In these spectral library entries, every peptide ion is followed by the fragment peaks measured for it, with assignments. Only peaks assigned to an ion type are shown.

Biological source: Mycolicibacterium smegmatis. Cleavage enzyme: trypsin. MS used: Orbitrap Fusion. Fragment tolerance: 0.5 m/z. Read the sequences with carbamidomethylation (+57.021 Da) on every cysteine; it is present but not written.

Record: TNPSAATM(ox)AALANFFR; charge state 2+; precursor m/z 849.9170
157.1|21.9 y(1)-H2O
175.1|69.7 y(1)
199.2|34.4 b(2)-NH3
216.1|61.4 b(2)
383.2|22.8 b(4)-NH3
400.2|20.2 b(4)
455.2|100.0 y(8)++
525.2|22.5 b(6)-NH3
583.2|28.2 y(4)
615.0|30.6 y(11)++
654.4|93.2 y(5)
655.3|20.9 y(5) isotope
742.4|49.3 y(14)++
767.4|73.1 y(6)
838.5|63.7 y(7)
839.4|32.4 y(7) isotope
909.4|47.3 y(8)
1056.6|42.8 y(9)
1157.6|53.2 y(10)
1158.6|33.7 y(10) isotope
1228.7|31.9 y(11)
1299.7|35.0 y(12)
1300.7|19.8 y(12) isotope
Match confidence: 99%

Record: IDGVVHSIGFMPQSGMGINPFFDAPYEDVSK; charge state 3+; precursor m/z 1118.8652
147.2|17.1 y(1)
217.2|39.5 y(2)-NH3
229.1|14.2 b(2)
234.2|29.6 y(2)
333.3|28.0 y(3)
385.2|16.3 b(4)
448.3|35.0 y(4)
484.4|17.6 b(5)
621.4|28.1 b(6)
691.4|24.7 b(13)++
763.5|20.2 b(15)++
821.4|31.1 b(8) or y(14)++
837.4|100.0 y(7)
838.4|50.8 y(7) isotope
878.5|40.6 b(9)
879.6|19.0 b(9) isotope
908.5|57.7 y(8)
909.5|33.0 y(8) isotope
997.6|31.2 a(10)
1023.6|32.3 y(9)
1024.5|23.4 y(9) isotope
1025.5|65.4 b(10)
1026.5|48.5 b(10) isotope
1138.6|17.8 b(11)-H2O
1156.6|77.6 b(11)
1157.6|87.1 b(22)-H2O++
1170.6|46.4 y(10)
1171.6|25.5 y(10) isotope
1397.7|13.2 y(12)-NH3
1414.7|22.1 y(12)
1415.7|23.4 y(12) isotope
Match confidence: 99%

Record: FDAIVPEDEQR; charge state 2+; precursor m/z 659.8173
157.1|23.5 y(1)-H2O
175.1|53.9 y(1)
235.1|10.5 a(2)
263.1|49.0 b(2)
303.2|22.9 y(2)
334.1|92.4 b(3)
419.3|10.9 a(4)
432.2|19.7 y(3)
547.3|16.7 y(4)
773.4|100.0 y(6)
774.4|18.1 y(6) isotope
872.5|48.7 y(7)
873.5|23.0 y(7) isotope
985.6|15.8 y(8)
Match confidence: 99%

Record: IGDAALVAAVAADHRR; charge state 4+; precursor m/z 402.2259
143.1|78.2 a(2)
171.1|34.1 b(2)
175.1|87.3 y(1)
234.7|100.0 y(3)++
363.3|55.8 y(6)++
412.9|54.2 y(7)++
428.2|49.2 b(5)
448.4|64.9 y(8)++
468.3|24.4 y(3)
483.7|61.8 y(9)++
533.5|22.4 y(10)++
541.3|14.3 b(6)
590.0|11.2 y(11)++
725.3|7.8 y(6)
Match confidence: 99%

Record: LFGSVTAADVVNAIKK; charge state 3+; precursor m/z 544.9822
120.2|41.5 imm. F
129.1|17.7 y(1)-H2O
147.1|11.2 y(1)
233.1|100.0 a(2)
243.2|7.3 b(2)-H2O
261.2|25.7 b(2)
275.3|15.7 y(2)
388.3|10.7 y(3)
459.3|15.0 y(4)
479.4|12.5 y(9)++
515.0|9.5 y(10)++
573.4|26.1 y(5)
574.3|12.2 y(5) isotope
672.4|25.6 y(6)
673.5|9.4 y(6) isotope
760.5|35.1 y(15)++
771.5|10.9 y(7)
862.4|4.9 b(9)
886.6|41.6 y(8)
887.6|9.0 y(8) isotope
939.6|5.4 y(9)-H2O
957.6|43.3 y(9)
958.5|25.2 y(9) isotope
1028.6|26.0 y(10)
1029.6|14.5 y(10) isotope
1112.6|4.7 y(11)-NH3
1129.6|31.0 y(11)
Match confidence: 99%